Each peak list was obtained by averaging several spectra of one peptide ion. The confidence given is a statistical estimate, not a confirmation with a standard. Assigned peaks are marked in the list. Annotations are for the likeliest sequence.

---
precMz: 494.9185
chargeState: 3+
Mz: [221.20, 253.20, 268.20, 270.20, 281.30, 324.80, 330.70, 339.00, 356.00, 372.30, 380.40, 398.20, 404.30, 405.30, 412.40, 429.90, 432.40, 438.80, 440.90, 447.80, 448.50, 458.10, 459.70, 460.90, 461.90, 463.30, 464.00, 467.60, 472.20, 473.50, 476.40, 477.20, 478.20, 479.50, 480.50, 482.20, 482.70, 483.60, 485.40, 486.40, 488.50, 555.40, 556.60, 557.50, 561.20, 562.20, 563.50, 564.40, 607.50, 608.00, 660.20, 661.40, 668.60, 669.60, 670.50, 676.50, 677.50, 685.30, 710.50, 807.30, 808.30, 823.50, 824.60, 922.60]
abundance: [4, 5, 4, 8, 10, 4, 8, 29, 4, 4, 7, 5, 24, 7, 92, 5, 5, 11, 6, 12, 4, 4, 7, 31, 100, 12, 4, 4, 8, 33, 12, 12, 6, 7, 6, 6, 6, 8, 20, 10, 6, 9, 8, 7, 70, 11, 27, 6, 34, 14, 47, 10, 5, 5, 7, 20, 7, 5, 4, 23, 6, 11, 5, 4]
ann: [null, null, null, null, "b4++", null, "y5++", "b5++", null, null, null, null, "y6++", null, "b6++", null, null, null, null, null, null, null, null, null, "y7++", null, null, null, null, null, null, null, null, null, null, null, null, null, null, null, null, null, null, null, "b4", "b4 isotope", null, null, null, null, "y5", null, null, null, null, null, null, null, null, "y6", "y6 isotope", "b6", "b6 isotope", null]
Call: NIWFDM(ox)EKQKK
Probability: 80%

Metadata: Sample: Schizosaccharomyces pombe. The peptide ions were fragmented by CID. Expect fragment mass errors of up to 0.5 m/z.